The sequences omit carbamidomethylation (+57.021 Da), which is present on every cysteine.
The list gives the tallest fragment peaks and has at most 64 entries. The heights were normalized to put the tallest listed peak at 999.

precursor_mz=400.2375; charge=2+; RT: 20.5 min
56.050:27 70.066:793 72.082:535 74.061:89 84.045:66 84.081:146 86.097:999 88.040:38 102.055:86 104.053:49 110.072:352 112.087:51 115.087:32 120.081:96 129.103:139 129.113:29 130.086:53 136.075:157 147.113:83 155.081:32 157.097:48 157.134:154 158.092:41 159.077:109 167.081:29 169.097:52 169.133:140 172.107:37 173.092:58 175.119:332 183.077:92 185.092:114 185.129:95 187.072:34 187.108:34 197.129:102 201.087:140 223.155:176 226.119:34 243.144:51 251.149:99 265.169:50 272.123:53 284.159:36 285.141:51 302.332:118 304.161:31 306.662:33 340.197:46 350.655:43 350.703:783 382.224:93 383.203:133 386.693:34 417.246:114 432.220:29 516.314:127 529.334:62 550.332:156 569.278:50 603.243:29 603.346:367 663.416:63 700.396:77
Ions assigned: y(1) = 175.119, y(2) = 304.161, y(3) = 417.246, y(4) = 516.314, y(5) = 603.346, y(6) = 700.396, y(6) 2+ = 350.703, b(2) = 197.129, b(3) = 284.159, y(1)-NH3 = 158.092, a(2) = 169.133, internal PS-CO = 157.097, internal PS-H2O = 167.081, internal SV-H2O = 169.097, internal PS = 185.092, internal SV = 187.108, P immonium = 70.066, V immonium = 72.082, E-H2O immonium = 84.045, L/I immonium = 86.097, E immonium = 102.055, R-NH3 immonium = 112.087, R immonium = 129.113
Sequence: VPSVIER (confidence 99%)
Chemical formula: C35H62N10O11 | Precursor error: +0.6 ppm | Precursor neutral mass: 798.460 Da

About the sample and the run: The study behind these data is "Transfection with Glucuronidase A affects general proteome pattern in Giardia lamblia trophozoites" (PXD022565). The sample is from Giardia duodenalis assemblage B. Sample details: strain: WBC6; material: trophozoites; genotype: wild type (untransfected); medium: modified TYI-S-33. The sample was digested using trypsin. Measured on Q Exactive HF (HCD).